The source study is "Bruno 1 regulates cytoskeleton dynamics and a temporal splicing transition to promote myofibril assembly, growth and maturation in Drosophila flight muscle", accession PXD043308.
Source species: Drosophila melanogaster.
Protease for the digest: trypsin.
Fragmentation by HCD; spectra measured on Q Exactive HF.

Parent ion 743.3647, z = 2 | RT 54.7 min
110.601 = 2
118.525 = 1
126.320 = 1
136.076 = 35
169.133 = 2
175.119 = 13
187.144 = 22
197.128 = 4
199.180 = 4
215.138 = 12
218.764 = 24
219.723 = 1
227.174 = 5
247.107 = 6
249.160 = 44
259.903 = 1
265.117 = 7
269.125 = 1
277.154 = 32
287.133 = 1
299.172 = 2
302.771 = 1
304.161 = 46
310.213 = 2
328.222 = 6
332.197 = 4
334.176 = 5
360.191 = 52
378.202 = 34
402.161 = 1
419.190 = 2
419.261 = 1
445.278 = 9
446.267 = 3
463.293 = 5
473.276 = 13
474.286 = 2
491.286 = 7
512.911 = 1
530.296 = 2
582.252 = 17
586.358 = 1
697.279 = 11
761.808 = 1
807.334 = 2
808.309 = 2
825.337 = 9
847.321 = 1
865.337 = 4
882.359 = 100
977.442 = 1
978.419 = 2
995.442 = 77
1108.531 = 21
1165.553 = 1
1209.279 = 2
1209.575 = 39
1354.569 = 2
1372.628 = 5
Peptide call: IYTILGQDYDER
Estimated confidence: 0.99
Alternative assignments: none close
Molecular formula: C66H100N16O23
Precursor error: +0.1 ppm
Intensity explained: 90%
Taxon: Drosophila melanogaster
Neutral mass: 1484.715 Da
Order not fixed by the main ion series: none
Assignments:
110.601 = 2 (unknown)
118.525 = 1 (unknown)
126.320 = 1 (unknown)
136.076 = 35 (Y immonium)
169.133 = 2 (unknown)
175.119 = 13 (y1)
187.144 = 22 (int(TI-CO))
197.128 = 4 (int(TI-H2O))
199.180 = 4 (int(IL-CO))
215.138 = 12 (int(TI))
218.764 = 24 (unknown)
219.723 = 1 (unknown)
227.174 = 5 (int(IL))
247.107 = 6 (int(YT-H2O))
249.160 = 44 (a2)
259.903 = 1 (unknown)
265.117 = 7 (int(YT))
269.125 = 1 (unknown)
277.154 = 32 (b2)
287.133 = 1 (y2-NH3)
299.172 = 2 (int(LGQ))
302.771 = 1 (unknown)
304.161 = 46 (y2)
310.213 = 2 (int(TIL-H2O))
328.222 = 6 (int(TIL))
332.197 = 4 (unknown)
334.176 = 5 (unknown)
360.191 = 52 (b3-H2O)
378.202 = 34 (b3)
402.161 = 1 (y3-NH3)
419.190 = 2 (y3)
419.261 = 1 (unknown)
445.278 = 9 (unknown)
446.267 = 3 (unknown)
463.293 = 5 (a4)
473.276 = 13 (b4-H2O)
474.286 = 2 (unknown)
491.286 = 7 (b4)
512.911 = 1 (unknown)
530.296 = 2 (unknown)
582.252 = 17 (y4)
586.358 = 1 (b5-H2O)
697.279 = 11 (y5)
761.808 = 1 (unknown)
807.334 = 2 (y6-H2O)
808.309 = 2 (y6-NH3)
825.337 = 9 (y6)
847.321 = 1 (unknown)
865.337 = 4 (y7-NH3)
882.359 = 100 (y7)
977.442 = 1 (unknown)
978.419 = 2 (y8-NH3)
995.442 = 77 (y8)
1108.531 = 21 (y9)
1165.553 = 1 (unknown)
1209.279 = 2 (unknown)
1209.575 = 39 (y10)
1354.569 = 2 (unknown)
1372.628 = 5 (y11)